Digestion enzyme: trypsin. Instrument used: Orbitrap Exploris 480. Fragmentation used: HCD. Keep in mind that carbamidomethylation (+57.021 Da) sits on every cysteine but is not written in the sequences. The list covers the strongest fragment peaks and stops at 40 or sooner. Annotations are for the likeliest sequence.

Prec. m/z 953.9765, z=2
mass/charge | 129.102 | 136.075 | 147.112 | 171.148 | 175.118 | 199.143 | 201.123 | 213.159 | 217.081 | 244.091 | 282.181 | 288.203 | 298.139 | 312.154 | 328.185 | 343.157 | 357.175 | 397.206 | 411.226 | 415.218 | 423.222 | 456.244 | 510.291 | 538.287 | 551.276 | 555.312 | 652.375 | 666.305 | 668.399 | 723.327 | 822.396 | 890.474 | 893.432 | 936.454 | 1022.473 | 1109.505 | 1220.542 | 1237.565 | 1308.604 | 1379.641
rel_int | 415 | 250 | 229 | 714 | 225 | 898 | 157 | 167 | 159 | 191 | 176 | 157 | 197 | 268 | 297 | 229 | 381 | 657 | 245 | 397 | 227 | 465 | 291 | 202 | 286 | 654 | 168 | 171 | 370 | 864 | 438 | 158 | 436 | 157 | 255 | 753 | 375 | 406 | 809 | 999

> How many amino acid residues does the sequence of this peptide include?
A total of 18 residues.

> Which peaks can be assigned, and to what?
[(147.112, "y1+"), (423.222, "y3+"), (551.276, "y4+"), (666.305, "y5+"), (723.327, "y6+"), (822.396, "y7+"), (893.432, "y8+"), (1022.473, "y9+"), (1109.505, "y10+"), (1237.565, "y11+"), (1308.604, "y12+"), (1379.641, "y13+"), (199.143, "b2+"), (328.185, "b3+"), (415.218, "b4+"), (129.102, "y1-H2O+"), (1220.542, "y11-NH3+"), (397.206, "b4-H2O+"), (510.291, "b5-H2O+"), (171.148, "a2+"), (201.123, "internal SI"), (217.081, "internal ES"), (244.091, "internal DQ"), (343.157, "internal AVGD"), (357.175, "internal EAVG")]

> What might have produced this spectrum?
1) VVESIAAQSEAVGDQFEK: 0.99

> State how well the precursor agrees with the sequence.
The mass error is +3.4 ppm, as the calculated m/z is 953.9733.